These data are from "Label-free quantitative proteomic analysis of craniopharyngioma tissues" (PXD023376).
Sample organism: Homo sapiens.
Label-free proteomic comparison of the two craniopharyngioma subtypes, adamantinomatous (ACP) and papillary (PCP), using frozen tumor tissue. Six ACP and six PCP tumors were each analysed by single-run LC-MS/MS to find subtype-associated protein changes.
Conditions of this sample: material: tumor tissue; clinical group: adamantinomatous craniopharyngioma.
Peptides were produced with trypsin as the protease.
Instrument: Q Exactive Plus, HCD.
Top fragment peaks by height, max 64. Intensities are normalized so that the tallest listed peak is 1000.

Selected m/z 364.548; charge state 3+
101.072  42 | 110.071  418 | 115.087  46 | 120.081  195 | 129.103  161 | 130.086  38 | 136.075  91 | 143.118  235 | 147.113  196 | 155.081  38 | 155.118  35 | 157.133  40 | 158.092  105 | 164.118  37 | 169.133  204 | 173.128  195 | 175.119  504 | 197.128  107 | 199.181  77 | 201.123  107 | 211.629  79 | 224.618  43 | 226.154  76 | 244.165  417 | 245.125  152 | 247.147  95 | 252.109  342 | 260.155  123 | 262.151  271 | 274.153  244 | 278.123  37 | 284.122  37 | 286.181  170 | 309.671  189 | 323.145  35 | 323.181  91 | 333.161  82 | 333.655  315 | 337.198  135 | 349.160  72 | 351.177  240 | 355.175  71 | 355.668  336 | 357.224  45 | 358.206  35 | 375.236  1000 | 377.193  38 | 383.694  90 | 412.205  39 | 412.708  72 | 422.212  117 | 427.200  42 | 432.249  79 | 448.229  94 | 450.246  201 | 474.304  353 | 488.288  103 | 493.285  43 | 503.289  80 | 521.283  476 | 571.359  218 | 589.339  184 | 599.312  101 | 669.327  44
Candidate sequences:
- GGHVVAPVLSR: 0.99
PTMs: none
Formula: C48H82N16O13
Intensity explained: 55%
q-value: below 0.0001
Organism: Homo sapiens
Measured neutral mass: 1090.622 Da
Order taken from the database: G1-H3
Identified fragments: 110.071: imm(H), 158.092: y1-NH3, 169.133: int(PV-CO), 173.128: int(LS-CO), 175.119: y1, 197.128: int(PV), 201.123: int(LS), 245.125: y2-NH3, 252.109: b3, 262.151: y2, 286.181: y5^2, 309.671: b7^2, 323.181: a4, 351.177: b4, 357.224: y3-H2O, 358.206: y3-NH3, 375.236: y3, 450.246: b5, 474.304: y4, 493.285: a6, 521.283: b6, 571.359: y5